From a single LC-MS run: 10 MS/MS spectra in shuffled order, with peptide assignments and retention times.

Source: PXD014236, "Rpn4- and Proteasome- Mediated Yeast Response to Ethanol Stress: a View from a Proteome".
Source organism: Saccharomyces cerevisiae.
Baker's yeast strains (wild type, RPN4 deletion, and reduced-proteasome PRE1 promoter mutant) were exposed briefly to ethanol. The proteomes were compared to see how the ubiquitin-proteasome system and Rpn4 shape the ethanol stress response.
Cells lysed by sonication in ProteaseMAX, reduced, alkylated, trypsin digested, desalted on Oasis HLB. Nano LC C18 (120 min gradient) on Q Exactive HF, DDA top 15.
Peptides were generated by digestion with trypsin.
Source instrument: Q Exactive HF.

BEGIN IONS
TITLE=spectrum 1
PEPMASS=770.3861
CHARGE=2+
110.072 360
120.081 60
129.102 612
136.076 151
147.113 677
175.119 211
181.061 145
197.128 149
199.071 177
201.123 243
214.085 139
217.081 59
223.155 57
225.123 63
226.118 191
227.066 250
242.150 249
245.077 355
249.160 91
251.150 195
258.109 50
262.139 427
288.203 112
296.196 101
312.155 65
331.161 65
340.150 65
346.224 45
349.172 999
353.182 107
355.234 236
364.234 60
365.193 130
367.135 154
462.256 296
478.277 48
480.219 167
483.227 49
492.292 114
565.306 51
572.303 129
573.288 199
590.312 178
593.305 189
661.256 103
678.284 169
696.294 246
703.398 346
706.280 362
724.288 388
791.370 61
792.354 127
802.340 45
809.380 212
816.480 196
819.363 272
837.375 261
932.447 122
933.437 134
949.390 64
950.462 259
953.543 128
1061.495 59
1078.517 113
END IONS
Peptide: EDLDNHLIQISDK 99%
Annotated peaks:
y3: 349.17
y1: 147.11
y1-H2O: 129.10
y2: 262.14
b6: 724.29
b6-H2O: 706.28
imm(H): 110.07
b2: 245.08
y6: 703.40
y4: 462.26
b7-H2O: 819.36
b7: 837.38
b8: 950.46
b2-H2O: 227.07
internal-IQ: 242.15
a6: 696.29
internal-IS: 201.12
internal-LIQ: 355.23
a7: 809.38
y5-NH3: 573.29
y7: 816.48
internal-HL: 251.15
y5: 590.31
internal-LDNH: 480.22
internal-DNH: 367.14
b8-NH3: 933.44
internal-NHL: 365.19
y5-H2O: 572.30
y8: 953.54
b8-H2O: 932.45
internal-HLIQ: 492.29
b9: 1078.52
y3-H2O: 331.16
b3-H2O: 340.15
internal-HLI: 364.23
a2: 217.08
b9-NH3: 1061.50
internal-HL-CO: 223.16
internal-NHLI: 478.28
tR = 56.0 min

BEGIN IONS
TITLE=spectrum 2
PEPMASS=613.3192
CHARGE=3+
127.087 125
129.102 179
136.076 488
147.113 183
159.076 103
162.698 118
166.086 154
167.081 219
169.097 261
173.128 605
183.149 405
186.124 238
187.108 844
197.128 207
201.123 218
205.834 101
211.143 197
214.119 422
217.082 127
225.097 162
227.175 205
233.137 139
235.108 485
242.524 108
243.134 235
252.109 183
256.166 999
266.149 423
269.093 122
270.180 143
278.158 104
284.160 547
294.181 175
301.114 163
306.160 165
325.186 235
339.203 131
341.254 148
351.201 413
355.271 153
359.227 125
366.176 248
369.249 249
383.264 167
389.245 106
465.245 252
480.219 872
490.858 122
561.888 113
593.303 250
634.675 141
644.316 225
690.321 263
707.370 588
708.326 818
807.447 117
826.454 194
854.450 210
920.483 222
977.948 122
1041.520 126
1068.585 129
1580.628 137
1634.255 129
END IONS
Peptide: IDHNLDPLNVLENGFK 99%
Annotated peaks:
b4: 480.22
b6: 708.33
y6: 707.37
y3: 351.20
b6-H2O: 690.32
y4: 465.25
b5: 593.30
b3: 366.18
internal-PLN: 325.19
y8: 920.48
a2: 201.12
y1: 147.11
y1-H2O: 129.10
y2: 294.18
internal-ENG: 301.11
tR = 90.6 min

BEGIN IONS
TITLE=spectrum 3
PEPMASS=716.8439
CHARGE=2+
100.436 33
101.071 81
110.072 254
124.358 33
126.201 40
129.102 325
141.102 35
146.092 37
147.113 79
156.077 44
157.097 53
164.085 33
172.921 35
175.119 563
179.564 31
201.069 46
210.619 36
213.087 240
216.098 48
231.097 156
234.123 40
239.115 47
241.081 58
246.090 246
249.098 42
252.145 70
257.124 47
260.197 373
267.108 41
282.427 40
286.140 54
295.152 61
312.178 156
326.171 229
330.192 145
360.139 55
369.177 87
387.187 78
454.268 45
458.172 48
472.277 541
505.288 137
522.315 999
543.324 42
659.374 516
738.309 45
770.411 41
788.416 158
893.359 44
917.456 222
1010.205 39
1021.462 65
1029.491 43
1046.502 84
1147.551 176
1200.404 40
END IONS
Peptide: GDITEEEHPIHR 99%
Annotated peaks:
y4: 522.32
y1: 175.12
y5: 659.37
imm(H): 110.07
internal-TE-H2O: 213.09
y7: 917.46
y9: 1147.55
y6: 788.42
internal-TE: 231.10
y2: 312.18
y4-NH3: 505.29
b4-H2O: 369.18
y8: 1046.50
b4: 387.19
y2-NH3: 295.15
internal-TEE: 360.14
b3: 286.14
internal-EH-CO: 239.12
b8-H2O: 893.36
internal-EH-H2O: 249.10
y6-H2O: 770.41
internal-EH: 267.11
tR = 26.9 min

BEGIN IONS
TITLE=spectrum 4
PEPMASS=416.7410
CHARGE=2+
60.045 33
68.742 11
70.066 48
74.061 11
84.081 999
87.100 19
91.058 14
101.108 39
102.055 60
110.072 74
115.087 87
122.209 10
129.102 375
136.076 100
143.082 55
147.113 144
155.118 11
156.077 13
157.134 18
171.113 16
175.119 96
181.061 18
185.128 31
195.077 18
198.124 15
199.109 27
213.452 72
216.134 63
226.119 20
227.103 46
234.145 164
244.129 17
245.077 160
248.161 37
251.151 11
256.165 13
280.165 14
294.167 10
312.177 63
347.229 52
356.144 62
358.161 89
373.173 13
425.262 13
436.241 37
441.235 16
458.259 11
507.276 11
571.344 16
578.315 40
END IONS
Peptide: KDEILSK 98%
Annotated peaks:
imm(K-NH3): 84.08
y1-H2O: 129.10
y2: 234.15
y1: 147.11
a2: 216.13
b3-NH3: 356.14
imm(E): 102.06
y3: 347.23
b2-NH3: 227.10
a1: 101.11
imm(S): 60.05
b2-H2O: 226.12
b2: 244.13
y5-H2O: 571.34
b3: 373.17
tR = 21.9 min

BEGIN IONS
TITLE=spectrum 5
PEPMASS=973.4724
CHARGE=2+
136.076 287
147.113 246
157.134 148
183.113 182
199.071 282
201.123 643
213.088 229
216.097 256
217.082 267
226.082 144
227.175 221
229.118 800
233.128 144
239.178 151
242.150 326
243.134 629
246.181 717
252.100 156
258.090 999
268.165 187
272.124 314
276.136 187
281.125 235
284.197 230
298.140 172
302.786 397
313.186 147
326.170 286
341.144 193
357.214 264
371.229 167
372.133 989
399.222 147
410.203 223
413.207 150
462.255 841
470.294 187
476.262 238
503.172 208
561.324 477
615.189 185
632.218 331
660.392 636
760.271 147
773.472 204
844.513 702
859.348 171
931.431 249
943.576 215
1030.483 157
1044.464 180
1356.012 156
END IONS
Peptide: NEPC[Carbamidomethyl]NMEQVAIVVSEVK 99%
Annotated peaks:
internal-PC[Carbamidomethyl]N: 372.13
y4: 462.26
y2: 246.18
y8: 844.51
y6: 660.39
y5: 561.32
internal-PC[Carbamidomethyl]NME: 632.22
y3-H2O: 357.21
a2: 216.10
y1: 147.11
internal-VAI: 284.20
y9: 943.58
internal-PC[Carbamidomethyl]NM: 503.17
y7: 773.47
b3: 341.14
internal-PC[Carbamidomethyl]NMEQ: 760.27
b2-H2O: 226.08
tR = 80.8 min

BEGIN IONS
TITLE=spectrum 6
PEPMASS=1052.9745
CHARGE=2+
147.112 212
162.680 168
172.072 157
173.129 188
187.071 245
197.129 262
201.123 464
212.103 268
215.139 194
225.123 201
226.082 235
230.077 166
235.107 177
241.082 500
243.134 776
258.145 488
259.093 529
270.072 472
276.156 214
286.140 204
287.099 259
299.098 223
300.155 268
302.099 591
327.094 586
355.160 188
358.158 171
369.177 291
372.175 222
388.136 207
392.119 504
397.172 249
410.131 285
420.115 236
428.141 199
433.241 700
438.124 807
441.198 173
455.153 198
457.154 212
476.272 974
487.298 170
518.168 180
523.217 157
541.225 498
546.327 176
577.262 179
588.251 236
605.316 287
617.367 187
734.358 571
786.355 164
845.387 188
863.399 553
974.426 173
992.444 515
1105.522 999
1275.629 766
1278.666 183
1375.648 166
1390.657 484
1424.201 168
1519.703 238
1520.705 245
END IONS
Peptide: GNDGEIEDGILEEEESLEK 99%
Annotated peaks:
y9: 1105.52
y4: 476.27
y11: 1275.63
internal-DGE: 302.10
b4-NH3: 327.09
y6: 734.36
y7: 863.40
y8: 992.44
y2-H2O: 258.15
y12: 1390.66
b3-NH3: 270.07
y5: 605.32
internal-GEI: 300.16
b3: 287.10
y13 isotope: 1520.71
y13: 1519.70
internal-EIE: 372.18
y2: 276.16
y1: 147.11
internal-EEE: 388.14
internal-DGI: 286.14
b5-H2O: 455.15
y7-H2O: 845.39
y8-H2O: 974.43
internal-IED: 358.16
b2: 172.07
tR = 83.4 min

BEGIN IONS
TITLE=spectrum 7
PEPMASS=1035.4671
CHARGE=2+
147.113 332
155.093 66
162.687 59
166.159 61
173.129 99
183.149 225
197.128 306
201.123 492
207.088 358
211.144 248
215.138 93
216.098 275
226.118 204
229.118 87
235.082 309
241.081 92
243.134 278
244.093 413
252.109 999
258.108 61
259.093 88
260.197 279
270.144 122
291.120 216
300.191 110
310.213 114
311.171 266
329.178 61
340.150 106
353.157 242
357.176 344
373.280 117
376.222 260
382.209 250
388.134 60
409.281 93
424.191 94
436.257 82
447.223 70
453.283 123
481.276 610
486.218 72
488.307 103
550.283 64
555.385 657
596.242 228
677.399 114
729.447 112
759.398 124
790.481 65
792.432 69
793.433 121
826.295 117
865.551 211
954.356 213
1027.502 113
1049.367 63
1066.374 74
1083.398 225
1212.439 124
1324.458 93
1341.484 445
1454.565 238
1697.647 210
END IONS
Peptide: HNTAGDDDQEEEIQDILK 99%
Annotated peaks:
b2: 252.11
b12: 1341.48
internal-AGD: 244.09
internal-IQD: 357.18
y1: 147.11
b2-NH3: 235.08
y2: 260.20
b3: 353.16
b13: 1454.57
b6: 596.24
b10: 1083.40
b9: 954.36
b15: 1697.65
b11: 1212.44
y3: 373.28
b8: 826.30
y6: 729.45
y4: 488.31
b4: 424.19
b12-NH3: 1324.46
b10-NH3: 1066.37
internal-EIQD: 486.22
y9-NH3²⁺: 550.28
internal-EEE: 388.13
tR = 63.4 min

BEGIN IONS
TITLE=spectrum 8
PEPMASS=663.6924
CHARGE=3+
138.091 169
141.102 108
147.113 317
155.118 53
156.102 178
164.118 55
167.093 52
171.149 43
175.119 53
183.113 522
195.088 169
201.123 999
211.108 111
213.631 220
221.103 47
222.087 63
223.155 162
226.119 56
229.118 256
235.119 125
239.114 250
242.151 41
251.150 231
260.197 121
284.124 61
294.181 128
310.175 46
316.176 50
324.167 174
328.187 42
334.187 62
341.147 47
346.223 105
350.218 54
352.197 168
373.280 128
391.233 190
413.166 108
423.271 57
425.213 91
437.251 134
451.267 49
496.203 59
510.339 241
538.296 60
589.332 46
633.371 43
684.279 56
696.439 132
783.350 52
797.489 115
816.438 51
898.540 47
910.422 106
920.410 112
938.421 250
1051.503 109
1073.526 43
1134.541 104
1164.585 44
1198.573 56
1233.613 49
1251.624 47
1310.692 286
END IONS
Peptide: EVVLTHPADETTSVHILK 99%
Annotated peaks:
a2: 201.12
y1: 147.11
y12: 1310.69
b2: 229.12
y4: 510.34
internal-SVH: 324.17
internal-LTH: 352.20
internal-SVHI: 437.25
y6: 696.44
y3: 373.28
y2: 260.20
y7: 797.49
b2-H2O: 211.11
internal-PADE: 413.17
internal-TSVH: 425.21
internal-LTH-H2O: 334.19
internal-PAD: 284.12
internal-VHI: 350.22
internal-VLTH: 451.27
y8: 898.54
b3-H2O: 310.18
b10-H2O: 1073.53
b3: 328.19
tR = 51.7 min

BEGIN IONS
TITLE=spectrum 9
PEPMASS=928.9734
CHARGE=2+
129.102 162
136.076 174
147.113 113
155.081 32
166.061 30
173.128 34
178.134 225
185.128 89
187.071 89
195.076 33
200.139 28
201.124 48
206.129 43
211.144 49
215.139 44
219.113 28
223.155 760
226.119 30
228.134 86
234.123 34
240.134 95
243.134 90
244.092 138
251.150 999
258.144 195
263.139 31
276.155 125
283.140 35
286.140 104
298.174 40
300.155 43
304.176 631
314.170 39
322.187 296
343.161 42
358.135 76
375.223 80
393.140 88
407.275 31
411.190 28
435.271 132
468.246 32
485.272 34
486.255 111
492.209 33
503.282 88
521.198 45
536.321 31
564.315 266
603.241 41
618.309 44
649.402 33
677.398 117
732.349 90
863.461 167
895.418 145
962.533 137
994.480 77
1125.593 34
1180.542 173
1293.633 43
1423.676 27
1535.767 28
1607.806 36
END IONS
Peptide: HLALEIGEVYNDQVEK 99%
Annotated peaks:
b2: 251.15
a2: 223.16
b3-H2O: 304.18
b3: 322.19
b5: 564.32
y2-H2O: 258.14
imm(Y): 136.08
y10: 1180.54
b8: 863.46
y1-H2O: 129.10
y7: 895.42
internal-DQ: 244.09
b9: 962.53
b4: 435.27
y2: 276.16
b6: 677.40
y1: 147.11
y4-NH3: 486.26
internal-GEV: 286.14
internal-LE: 243.13
y6: 732.35
internal-GE: 187.07
internal-LA: 185.13
y4: 503.28
internal-YND: 393.14
internal-QV: 228.13
y3: 375.22
y8: 994.48
internal-NDQ: 358.14
internal-YNDQ: 521.20
y5: 618.31
internal-LE-CO: 215.14
y11: 1293.63
internal-EIG: 300.16
internal-DQV: 343.16
internal-ALE: 314.17
y4-H2O: 485.27
b10: 1125.59
a6: 649.40
internal-VYND: 492.21
internal-VY: 263.14
a5: 536.32
a4: 407.28
y13: 1535.77
internal-QV-CO: 200.14
tR = 65.0 min

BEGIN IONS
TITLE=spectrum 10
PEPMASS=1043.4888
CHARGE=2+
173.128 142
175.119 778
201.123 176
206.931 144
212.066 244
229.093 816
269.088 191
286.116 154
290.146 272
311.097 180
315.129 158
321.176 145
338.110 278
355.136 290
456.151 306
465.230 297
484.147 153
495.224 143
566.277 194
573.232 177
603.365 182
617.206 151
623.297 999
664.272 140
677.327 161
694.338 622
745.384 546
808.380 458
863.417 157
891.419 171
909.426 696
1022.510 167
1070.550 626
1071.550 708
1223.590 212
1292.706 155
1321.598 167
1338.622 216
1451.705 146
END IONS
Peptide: NNGSYVLDNSLTNAGTGSSSK 99%
Annotated peaks:
y7: 623.30
b2: 229.09
y10: 909.43
y8: 694.34
y9: 808.38
y5: 465.23
b4-H2O: 355.14
b2-NH3: 212.07
y14: 1338.62
y13: 1223.59
y6: 566.28
b3-NH3: 269.09
internal-SL: 201.12
y10-H2O: 891.42
y11: 1022.51
b3: 286.12
y15: 1451.71
y3: 321.18
internal-SL-CO: 173.13
tR = 55.0 min